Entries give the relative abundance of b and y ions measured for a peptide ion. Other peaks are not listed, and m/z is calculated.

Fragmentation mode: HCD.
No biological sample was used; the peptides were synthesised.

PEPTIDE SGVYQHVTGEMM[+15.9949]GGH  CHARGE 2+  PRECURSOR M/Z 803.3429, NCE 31
mass 156.077 | ab 100 | ion y1
mass 213.098 | ab 19 | ion y2
mass 244.129 | ab 36 | ion b3
mass 270.120 | ab 28 | ion y3
mass 407.193 | ab 15 | ion b4
mass 417.155 | ab 14 | ion y4
mass 535.251 | ab 8 | ion b5
mass 536.221 | ab 14 | ion y10²⁺
mass 548.196 | ab 15 | ion y5
mass 600.250 | ab 3 | ion y11²⁺
mass 672.310 | ab 40 | ion b6
mass 677.238 | ab 3 | ion y6
mass 681.782 | ab 17 | ion y12²⁺
mass 731.316 | ab 3 | ion y13²⁺
mass 734.260 | ab 19 | ion y7
mass 835.307 | ab 52 | ion y8
mass 872.426 | ab 14 | ion b8
mass 929.448 | ab 5 | ion b9
mass 934.376 | ab 29 | ion y9
mass 1058.490 | ab 10 | ion b10
mass 1071.435 | ab 30 | ion y10
mass 1189.531 | ab 7 | ion b11
mass 1336.566 | ab 6 | ion b12
mass 1362.557 | ab 3 | ion y12
mass 1450.609 | ab 16 | ion b14

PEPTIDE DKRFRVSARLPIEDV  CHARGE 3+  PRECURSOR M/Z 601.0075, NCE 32
mass 118.086 | ab 60 | ion y1
mass 233.113 | ab 100 | ion y2
mass 352.204 | ab 40 | ion b5²⁺
mass 701.396 | ab 40 | ion y12²⁺

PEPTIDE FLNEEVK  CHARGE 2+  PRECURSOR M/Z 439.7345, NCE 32
mass 147.113 | ab 15 | ion y1
mass 246.181 | ab 31 | ion y2
mass 261.160 | ab 10 | ion b2
mass 375.224 | ab 11 | ion y3
mass 504.266 | ab 14 | ion y4
mass 618.309 | ab 100 | ion y5
mass 731.393 | ab 46 | ion y6

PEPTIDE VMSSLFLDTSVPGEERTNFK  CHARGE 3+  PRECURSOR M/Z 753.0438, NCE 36
mass 147.113 | ab 4 | ion y1
mass 231.116 | ab 15 | ion b2
mass 294.181 | ab 3 | ion y2
mass 318.148 | ab 4 | ion b3
mass 408.224 | ab 1 | ion y3
mass 509.272 | ab 2 | ion y4
mass 518.264 | ab 1 | ion b5
mass 539.270 | ab 23 | ion y9²⁺
mass 588.804 | ab 2 | ion y10²⁺
mass 665.373 | ab 5 | ion y5
mass 682.844 | ab 2 | ion y12²⁺
mass 740.357 | ab 2 | ion y13²⁺
mass 794.416 | ab 11 | ion y6
mass 870.434 | ab 2 | ion y15²⁺
mass 923.458 | ab 2 | ion y7
mass 980.480 | ab 7 | ion y8
mass 1077.532 | ab 100 | ion y9
mass 1079.528 | ab 15 | ion y19²⁺
mass 1176.601 | ab 8 | ion y10
mass 1263.633 | ab 9 | ion y11
mass 1364.680 | ab 7 | ion y12
mass 1479.707 | ab 8 | ion y13
mass 1592.792 | ab 3 | ion y14

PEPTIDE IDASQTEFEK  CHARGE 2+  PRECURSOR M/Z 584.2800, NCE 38
mass 147.113 | ab 23 | ion y1
mass 229.118 | ab 100 | ion b2
mass 276.155 | ab 17 | ion y2
mass 300.155 | ab 11 | ion b3
mass 423.224 | ab 56 | ion y3
mass 552.266 | ab 24 | ion y4
mass 653.314 | ab 45 | ion y5
mass 781.373 | ab 12 | ion y6
mass 868.405 | ab 31 | ion y7
mass 939.442 | ab 38 | ion y8
mass 1054.469 | ab 41 | ion y9

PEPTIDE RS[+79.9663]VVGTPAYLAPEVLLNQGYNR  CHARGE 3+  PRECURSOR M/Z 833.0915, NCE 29
mass 175.119 | ab 7 | ion y1
mass 289.162 | ab 8 | ion y2
mass 389.186 | ab 6 | ion b7²⁺
mass 424.705 | ab 15 | ion b8²⁺
mass 452.225 | ab 6 | ion y3
mass 506.237 | ab 38 | ion b9²⁺
mass 509.247 | ab 22 | ion y4
mass 522.244 | ab 7 | ion b4
mass 562.779 | ab 21 | ion b10²⁺
mass 579.265 | ab 3 | ion b5
mass 598.297 | ab 8 | ion b11²⁺
mass 603.317 | ab 3 | ion y10²⁺
mass 637.305 | ab 12 | ion y5
mass 651.844 | ab 60 | ion y11²⁺
mass 680.313 | ab 10 | ion b6
mass 687.362 | ab 9 | ion y12²⁺
mass 711.345 | ab 2 | ion b13²⁺
mass 751.348 | ab 51 | ion y6
mass 760.879 | ab 5 | ion b14²⁺
mass 848.403 | ab 66 | ion b8
mass 864.432 | ab 45 | ion y7
mass 977.516 | ab 38 | ion y8
mass 1011.466 | ab 55 | ion b9
mass 1076.585 | ab 15 | ion y9
mass 1124.550 | ab 15 | ion b10
mass 1195.587 | ab 57 | ion b11
mass 1205.627 | ab 9 | ion y10
mass 1302.680 | ab 100 | ion y11
mass 1373.717 | ab 14 | ion y12

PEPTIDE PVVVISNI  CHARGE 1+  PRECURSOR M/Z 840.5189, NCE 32
mass 197.128 | ab 46 | ion b2
mass 246.145 | ab 3 | ion y2
mass 296.197 | ab 100 | ion b3
mass 333.177 | ab 4 | ion y3
mass 395.265 | ab 66 | ion b4
mass 446.261 | ab 1 | ion y4
mass 508.349 | ab 11 | ion b5
mass 545.329 | ab 1 | ion y5
mass 595.381 | ab 4 | ion b6

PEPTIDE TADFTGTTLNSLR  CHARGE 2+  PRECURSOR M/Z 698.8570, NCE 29
mass 173.092 | ab 38 | ion b2
mass 175.119 | ab 7 | ion y1
mass 288.119 | ab 90 | ion b3
mass 375.235 | ab 8 | ion y3
mass 435.187 | ab 10 | ion b4
mass 481.767 | ab 3 | ion y9²⁺
mass 489.278 | ab 17 | ion y4
mass 536.235 | ab 8 | ion b5
mass 555.301 | ab 2 | ion y10²⁺
mass 593.257 | ab 2 | ion b6
mass 602.362 | ab 15 | ion y5
mass 703.410 | ab 28 | ion y6
mass 804.457 | ab 22 | ion y7
mass 861.479 | ab 100 | ion y8
mass 962.527 | ab 79 | ion y9
mass 1109.595 | ab 23 | ion y10
mass 1224.622 | ab 29 | ion y11
mass 1295.659 | ab 1 | ion y12